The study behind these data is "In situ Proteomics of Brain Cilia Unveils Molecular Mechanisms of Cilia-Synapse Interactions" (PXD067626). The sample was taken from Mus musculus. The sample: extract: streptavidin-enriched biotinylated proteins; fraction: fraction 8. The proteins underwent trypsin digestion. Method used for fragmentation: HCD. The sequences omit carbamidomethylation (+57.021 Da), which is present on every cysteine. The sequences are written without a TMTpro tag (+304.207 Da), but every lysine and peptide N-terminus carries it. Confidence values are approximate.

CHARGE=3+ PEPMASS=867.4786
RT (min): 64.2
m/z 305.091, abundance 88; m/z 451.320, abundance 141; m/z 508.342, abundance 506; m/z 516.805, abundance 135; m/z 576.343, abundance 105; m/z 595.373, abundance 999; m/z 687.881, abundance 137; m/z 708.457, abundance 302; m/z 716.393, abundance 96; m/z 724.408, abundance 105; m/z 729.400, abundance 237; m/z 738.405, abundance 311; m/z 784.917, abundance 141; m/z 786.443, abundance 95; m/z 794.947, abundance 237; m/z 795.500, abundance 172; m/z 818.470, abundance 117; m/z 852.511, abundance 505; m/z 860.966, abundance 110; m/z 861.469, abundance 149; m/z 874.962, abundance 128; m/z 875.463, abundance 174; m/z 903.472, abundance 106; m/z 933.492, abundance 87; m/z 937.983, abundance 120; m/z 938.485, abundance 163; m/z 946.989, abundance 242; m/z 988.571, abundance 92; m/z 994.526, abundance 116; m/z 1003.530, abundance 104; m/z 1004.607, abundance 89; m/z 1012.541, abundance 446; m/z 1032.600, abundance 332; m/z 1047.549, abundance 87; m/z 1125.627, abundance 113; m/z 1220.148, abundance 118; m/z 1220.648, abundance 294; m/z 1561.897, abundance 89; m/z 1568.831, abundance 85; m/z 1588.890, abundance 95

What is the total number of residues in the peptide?
A total of 19 residues.

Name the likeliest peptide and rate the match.
RDLELTPTSGTLCGSLSGK (prob. 99%)

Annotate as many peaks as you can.
y1: 451.320
y2: 508.342
y3: 595.373
y4: 708.457
y6: 852.511
y7: 1012.541
y8: 1125.627
y13: 1568.831
y13 2+: 784.917
b2: 576.343
b4: 818.470
b6: 1032.600
b6 2+: 516.805
b10 2+: 687.881
b11 2+: 738.405
b12: 1588.890
b12 2+: 794.947
b13 2+: 874.962
b14 2+: 903.472
b15 2+: 946.989
b16 2+: 1003.530
y7-H2O: 994.526
b11-H2O 2+: 729.400
b15-H2O 2+: 937.983
a6: 1004.607
precursor-H2O 3+: 861.469
int(CGS): 305.091
b13 2+ isotope: 875.463
b15-H2O 2+ isotope: 938.485

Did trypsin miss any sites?
Uncut after R1; total 1.

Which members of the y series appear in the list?
y1, y2, y3, y4, y6, y7, y8 and y13.